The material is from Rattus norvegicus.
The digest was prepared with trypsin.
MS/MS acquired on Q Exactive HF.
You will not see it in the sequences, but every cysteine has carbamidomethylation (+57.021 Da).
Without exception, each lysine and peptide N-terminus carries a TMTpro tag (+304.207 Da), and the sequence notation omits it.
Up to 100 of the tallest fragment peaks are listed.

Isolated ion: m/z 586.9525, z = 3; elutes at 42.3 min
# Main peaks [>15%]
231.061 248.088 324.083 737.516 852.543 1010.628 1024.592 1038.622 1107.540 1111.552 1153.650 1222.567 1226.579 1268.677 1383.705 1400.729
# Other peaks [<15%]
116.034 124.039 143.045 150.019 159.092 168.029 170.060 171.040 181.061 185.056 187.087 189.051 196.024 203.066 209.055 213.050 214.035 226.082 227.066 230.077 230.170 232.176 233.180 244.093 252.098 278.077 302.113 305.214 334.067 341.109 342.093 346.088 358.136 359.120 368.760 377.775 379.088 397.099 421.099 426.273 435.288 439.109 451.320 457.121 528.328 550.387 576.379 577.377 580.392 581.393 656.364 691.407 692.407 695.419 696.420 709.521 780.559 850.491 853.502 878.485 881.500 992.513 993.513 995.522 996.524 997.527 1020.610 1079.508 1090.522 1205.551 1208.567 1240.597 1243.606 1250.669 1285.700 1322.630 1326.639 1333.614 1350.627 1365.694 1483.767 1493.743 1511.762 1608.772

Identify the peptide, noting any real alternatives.
KDWDDDQND
Reliability: 99%

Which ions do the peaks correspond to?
{"116.034": "y(1)-H2O", "159.092": "imm(W)", "230.077": "y(2)-H2O", "231.061": "y(2)-NH3", "244.093": "int(DQ)", "248.088": "y(2)", "302.113": "int(DW)", "305.214": "intact tag", "346.088": "int(DDD)", "358.136": "y(3)-H2O", "359.120": "y(3)-NH3", "709.521": "a(1)", "737.516": "b(1)", "852.543": "b(2)", "1010.628": "a(3)", "1020.610": "b(3)-H2O", "1038.622": "b(3)", "1153.650": "b(4)", "1250.669": "b(5)-H2O", "1268.677": "b(5)", "1365.694": "b(6)-H2O", "1383.705": "b(6)", "1483.767": "a(7)", "1493.743": "b(7)-H2O", "1511.762": "b(7)", "1608.772": "b(8)-NH3"}

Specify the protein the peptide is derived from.
T-complex protein 1 subunit theta (Cct8, D4ACB8), residues 540 to 548.

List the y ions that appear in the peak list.
y2.

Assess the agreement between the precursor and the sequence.
Since the calculated m/z is 586.9524, the error works out to +0.2 ppm.